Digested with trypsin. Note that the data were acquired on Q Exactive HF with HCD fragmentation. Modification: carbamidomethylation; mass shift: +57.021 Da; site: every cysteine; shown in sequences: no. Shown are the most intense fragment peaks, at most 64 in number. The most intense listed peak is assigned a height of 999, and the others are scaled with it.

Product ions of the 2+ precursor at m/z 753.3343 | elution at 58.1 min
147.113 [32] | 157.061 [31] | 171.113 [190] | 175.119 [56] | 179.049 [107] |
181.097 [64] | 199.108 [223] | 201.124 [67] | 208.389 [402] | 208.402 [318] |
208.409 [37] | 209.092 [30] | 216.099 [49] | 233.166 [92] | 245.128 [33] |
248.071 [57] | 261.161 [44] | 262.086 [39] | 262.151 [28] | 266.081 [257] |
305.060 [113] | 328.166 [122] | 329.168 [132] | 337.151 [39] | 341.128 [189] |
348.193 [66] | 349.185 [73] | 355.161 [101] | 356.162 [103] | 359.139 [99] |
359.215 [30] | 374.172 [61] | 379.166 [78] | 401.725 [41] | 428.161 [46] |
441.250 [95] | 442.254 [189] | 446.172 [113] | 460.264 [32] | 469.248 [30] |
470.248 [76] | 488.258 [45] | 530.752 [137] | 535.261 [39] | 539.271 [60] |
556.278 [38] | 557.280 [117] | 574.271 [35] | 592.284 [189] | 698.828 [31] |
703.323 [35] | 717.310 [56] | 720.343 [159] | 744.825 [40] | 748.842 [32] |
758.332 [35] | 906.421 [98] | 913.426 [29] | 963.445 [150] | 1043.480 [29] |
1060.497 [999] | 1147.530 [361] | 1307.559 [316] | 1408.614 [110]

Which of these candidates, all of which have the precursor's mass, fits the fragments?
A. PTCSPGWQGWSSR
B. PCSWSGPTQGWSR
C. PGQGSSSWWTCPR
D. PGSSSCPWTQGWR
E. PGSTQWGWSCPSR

A - PTCSPGWQGWSSR. Matched b and y ions: 17 for A, 3 for B, 2 for C, 2 for D and 3 for E.

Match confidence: high
Interpreted peaks: 175.119 -> y1, 262.151 -> y2, 349.185 -> y3, 535.261 -> y4, 592.284 -> y5, 720.343 -> y6, 906.421 -> y7, 963.445 -> y8, 1060.497 -> y9, 530.752 -> y9(2+), 1147.530 -> y10, 574.271 -> y10(2+), 1307.559 -> y11, 1408.614 -> y12, 199.108 -> b2, 359.139 -> b3, 446.172 -> b4, 703.323 -> y6-NH3, 1043.480 -> y9-NH3, 181.097 -> b2-H2O, 341.128 -> b3-H2O, 428.161 -> b4-H2O, 171.113 -> a2, 744.825 -> p-NH3(2+), 248.071 -> internal CS, 262.086 -> internal TC